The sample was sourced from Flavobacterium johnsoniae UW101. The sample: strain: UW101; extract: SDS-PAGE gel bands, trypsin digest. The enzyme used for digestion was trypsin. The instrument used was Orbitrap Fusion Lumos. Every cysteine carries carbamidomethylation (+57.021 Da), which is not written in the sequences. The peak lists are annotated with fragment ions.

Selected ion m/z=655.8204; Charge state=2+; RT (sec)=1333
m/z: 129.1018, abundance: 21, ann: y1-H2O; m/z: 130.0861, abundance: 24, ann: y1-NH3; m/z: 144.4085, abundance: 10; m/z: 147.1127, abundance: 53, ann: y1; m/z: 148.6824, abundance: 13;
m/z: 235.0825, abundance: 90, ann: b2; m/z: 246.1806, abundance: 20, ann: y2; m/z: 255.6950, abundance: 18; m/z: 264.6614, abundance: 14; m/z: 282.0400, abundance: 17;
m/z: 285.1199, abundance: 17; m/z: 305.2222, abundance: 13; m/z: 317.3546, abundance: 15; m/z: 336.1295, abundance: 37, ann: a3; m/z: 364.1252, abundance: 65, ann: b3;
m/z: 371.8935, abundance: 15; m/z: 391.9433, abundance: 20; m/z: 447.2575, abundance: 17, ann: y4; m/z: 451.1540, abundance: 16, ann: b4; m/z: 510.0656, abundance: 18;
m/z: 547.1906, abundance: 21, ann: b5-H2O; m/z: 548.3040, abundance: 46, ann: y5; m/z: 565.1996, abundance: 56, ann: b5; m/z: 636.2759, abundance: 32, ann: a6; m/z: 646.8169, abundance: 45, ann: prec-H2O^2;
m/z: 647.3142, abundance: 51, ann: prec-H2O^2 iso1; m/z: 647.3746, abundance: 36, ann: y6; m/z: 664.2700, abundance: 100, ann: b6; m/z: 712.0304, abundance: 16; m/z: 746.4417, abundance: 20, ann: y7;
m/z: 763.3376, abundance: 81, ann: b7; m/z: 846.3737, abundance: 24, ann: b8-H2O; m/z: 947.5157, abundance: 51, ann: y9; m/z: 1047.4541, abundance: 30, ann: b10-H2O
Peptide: HN(-17.03)ESNVVTNSVK 0.75
Measured neutral mass: 1309.626 Da